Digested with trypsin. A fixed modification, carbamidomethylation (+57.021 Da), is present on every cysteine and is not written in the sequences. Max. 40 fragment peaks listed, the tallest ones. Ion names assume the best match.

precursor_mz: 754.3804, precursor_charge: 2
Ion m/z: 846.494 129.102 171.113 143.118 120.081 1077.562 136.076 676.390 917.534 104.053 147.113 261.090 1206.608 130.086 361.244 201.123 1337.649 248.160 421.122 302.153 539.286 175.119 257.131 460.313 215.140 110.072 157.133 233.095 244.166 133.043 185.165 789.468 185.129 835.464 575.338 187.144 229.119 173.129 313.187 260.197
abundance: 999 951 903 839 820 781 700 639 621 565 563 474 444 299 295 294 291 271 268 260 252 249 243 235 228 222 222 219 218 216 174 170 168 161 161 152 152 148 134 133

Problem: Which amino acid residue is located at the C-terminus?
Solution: That is lysine (K).

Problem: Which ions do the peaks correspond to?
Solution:
  147.113 y1 +K
  248.160 y2 +T
  361.244 y3 +L
  460.313 y4 +V
  575.338 y5 +D
  676.390 y6 +T
  789.468 y7 +I
  846.494 y8 +G
  917.534 y9 +A
  1077.562 y10 +C
  539.286 y10 2+
  1206.608 y11 +E
  1337.649 y12 +M
  171.113 b2 +AV
  302.153 b3 +M
  129.102 y1-H2O
  130.086 y1-NH3
  143.118 a2
  187.144 internal IT-CO
  215.140 internal IT
  233.095 internal ME-CO
  261.090 internal ME
  421.122 internal MEC
  104.053 immonium M
  133.043 immonium C(cam)

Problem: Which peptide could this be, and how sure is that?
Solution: AVMECAGITDVLTK
Posterior probability: 99%

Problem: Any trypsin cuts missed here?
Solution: No missed sites.